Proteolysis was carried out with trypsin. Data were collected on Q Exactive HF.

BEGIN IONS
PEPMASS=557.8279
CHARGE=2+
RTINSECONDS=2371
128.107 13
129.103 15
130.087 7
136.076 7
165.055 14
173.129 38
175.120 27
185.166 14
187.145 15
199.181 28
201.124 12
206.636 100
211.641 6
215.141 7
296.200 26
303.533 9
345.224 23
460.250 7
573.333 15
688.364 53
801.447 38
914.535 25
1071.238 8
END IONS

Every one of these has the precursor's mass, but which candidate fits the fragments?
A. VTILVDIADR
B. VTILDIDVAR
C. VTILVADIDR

B

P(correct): 0.99
Assigned peaks: 688.364: y6, 173.129: a2, 801.447: y7, 175.120: y1, 296.200: b3-H2O, 914.535: y8, 345.224: y3, 187.145: int TI-CO, 573.333: y5, 201.124: b2, 460.250: y4, 215.141: int TI